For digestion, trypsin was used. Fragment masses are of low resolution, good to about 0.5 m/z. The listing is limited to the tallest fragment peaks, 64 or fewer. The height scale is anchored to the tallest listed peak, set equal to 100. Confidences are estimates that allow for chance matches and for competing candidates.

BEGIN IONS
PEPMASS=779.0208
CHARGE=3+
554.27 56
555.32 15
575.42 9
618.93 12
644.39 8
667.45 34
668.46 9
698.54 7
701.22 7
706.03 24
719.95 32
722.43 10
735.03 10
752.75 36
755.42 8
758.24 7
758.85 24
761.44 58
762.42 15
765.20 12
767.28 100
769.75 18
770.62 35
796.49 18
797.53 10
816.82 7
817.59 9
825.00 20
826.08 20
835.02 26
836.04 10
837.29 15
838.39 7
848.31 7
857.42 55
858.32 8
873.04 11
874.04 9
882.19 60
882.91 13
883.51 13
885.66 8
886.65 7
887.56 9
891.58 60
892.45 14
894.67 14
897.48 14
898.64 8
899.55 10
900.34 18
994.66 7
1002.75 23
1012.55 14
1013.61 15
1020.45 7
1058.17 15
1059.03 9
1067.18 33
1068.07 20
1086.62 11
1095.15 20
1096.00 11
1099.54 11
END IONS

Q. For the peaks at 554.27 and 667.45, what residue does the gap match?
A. Gap: 113.18 | Match: leucine or isoleucine (L/I) | Residue mass: 113.08

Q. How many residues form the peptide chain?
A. 20 residues in total.

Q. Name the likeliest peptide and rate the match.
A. TTESEQTDKESSDTELPFYK (confident, 99%)

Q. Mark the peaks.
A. y4 554.27, y4 iso1 555.32, b10^2 575.42, b11^2 618.93, y5 667.45, y5 iso1 668.46, b13^2 719.95, y12^2 722.43, b14-H2O^2 761.44, b14^2 770.62, y6 796.49, y6 iso1 797.53, b15^2 835.02, b16^2 891.58, y15^2 894.67, y7 897.48, y7 iso1 898.64, y17^2 1002.75, y8 1012.55, b18^2 1013.61, b9 1020.45, y18^2 1067.18, b19^2 1095.15, y9 1099.54